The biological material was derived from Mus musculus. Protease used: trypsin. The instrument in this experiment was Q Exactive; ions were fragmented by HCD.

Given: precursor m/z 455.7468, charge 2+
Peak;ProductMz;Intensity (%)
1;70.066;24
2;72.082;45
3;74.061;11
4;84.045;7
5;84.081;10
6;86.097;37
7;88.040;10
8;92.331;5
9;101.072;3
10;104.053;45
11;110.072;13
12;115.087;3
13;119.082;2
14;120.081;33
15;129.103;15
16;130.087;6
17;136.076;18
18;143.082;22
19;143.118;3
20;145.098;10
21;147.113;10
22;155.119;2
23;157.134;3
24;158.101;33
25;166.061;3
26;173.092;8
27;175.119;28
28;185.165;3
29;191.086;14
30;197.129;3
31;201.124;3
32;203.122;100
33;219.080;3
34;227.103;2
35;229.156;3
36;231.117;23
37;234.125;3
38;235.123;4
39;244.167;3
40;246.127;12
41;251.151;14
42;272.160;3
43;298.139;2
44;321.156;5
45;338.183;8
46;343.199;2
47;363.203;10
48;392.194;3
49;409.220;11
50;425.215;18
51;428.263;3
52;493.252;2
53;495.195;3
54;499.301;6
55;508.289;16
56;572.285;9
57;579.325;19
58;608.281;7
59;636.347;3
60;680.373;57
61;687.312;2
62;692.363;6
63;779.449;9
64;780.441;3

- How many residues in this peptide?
  A total of 8 residues.

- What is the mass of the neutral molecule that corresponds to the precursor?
  Take the m/z, subtract 1.00728, multiply what remains by 2, and you get 909.479 Da.

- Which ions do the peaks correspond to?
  {"y1 +R": 175.119, "y2 +Y": 338.183, "y3 +A": 409.220, "y4 +V": 508.289, "y5 +A": 579.325, "y6 +T": 680.373, "y7 +V": 779.449, "b2 +MV": 231.117, "y2-NH3": 321.156, "y3-NH3": 392.194, "a2": 203.122, "int TA-CO": 145.098, "int TA": 173.092, "int VT": 201.124, "int VTA": 272.160, "int TAVA": 343.199, "imm. V": 72.082, "imm. T": 74.061, "imm. M": 104.053, "imm. Y": 136.076}

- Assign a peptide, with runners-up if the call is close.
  {"MVTAVAYR": "high, 99%"}

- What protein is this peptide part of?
  Hexokinase-1 (Hk1, P17710), residues 511 to 518 (other genes whose proteins hold it: 1).